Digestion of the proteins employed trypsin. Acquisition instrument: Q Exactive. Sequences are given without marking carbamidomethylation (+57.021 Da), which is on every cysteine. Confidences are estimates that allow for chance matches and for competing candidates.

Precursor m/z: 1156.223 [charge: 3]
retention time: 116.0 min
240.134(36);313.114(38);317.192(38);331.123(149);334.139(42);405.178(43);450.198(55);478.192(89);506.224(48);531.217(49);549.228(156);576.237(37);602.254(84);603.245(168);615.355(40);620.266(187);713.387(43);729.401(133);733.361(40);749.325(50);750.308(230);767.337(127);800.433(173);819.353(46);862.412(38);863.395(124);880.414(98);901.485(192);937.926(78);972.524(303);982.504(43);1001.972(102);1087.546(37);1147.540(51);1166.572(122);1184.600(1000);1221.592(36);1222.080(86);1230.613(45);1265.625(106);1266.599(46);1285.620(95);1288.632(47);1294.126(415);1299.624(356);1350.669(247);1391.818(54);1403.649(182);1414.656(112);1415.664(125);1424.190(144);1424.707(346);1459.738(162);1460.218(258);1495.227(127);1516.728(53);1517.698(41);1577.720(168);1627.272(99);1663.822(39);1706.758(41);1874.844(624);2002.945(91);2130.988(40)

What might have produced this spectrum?
NTDFAAFIGAQSLQKPAEYDDPDATANANLAAR (secure)

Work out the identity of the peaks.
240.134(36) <?>;313.114(38) <b3-18>;317.192(38) <y3>;331.123(149) <b3>;334.139(42) <int. DFA>;405.178(43) <int. DFAA>;450.198(55) <a4>;478.192(89) <b4>;506.224(48) <?>;531.217(49) <b5-18>;549.228(156) <b5>;576.237(37) <?>;602.254(84) <b6-18>;603.245(168) <b6-17>;615.355(40) <y6>;620.266(187) <b6>;713.387(43) <?>;729.401(133) <y7>;733.361(40) <?>;749.325(50) <b7-18>;750.308(230) <b7-17>;767.337(127) <b7>;800.433(173) <y8>;819.353(46) <?>;862.412(38) <b8-18>;863.395(124) <b8-17>;880.414(98) <b8>;901.485(192) <y9>;937.926(78) <y18(2+)>;972.524(303) <y10>;982.504(43) <?>;1001.972(102) <y19(2+)>;1087.546(37) <y11>;1147.540(51) <?>;1166.572(122) <y12-18>;1184.600(1000) <y12>;1221.592(36) <y23-17(2+)>;1222.080(86) <?>;1230.613(45) <?>;1265.625(106) <y24(2+)>;1266.599(46) <?>;1285.620(95) <y25-17(2+)>;1288.632(47) <?>;1294.126(415) <y25(2+)>;1299.624(356) <y13>;1350.669(247) <y26(2+)>;1391.818(54) <?>;1403.649(182) <?>;1414.656(112) <y14>;1415.664(125) <y27-17(2+)>;1424.190(144) <y27(2+)>;1424.707(346) <?>;1459.738(162) <y28(2+)>;1460.218(258) <?>;1495.227(127) <y29(2+)>;1516.728(53) <?>;1517.698(41) <?>;1577.720(168) <y15>;1627.272(99) <?>;1663.822(39) <?>;1706.758(41) <y16>;1874.844(624) <y18>;2002.945(91) <y19>;2130.988(40) <y20>

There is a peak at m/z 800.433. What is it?
The ion y8 gives the peak at m/z 800.433; it corresponds to the last 8 residues (ANANLAAR), charge 1+.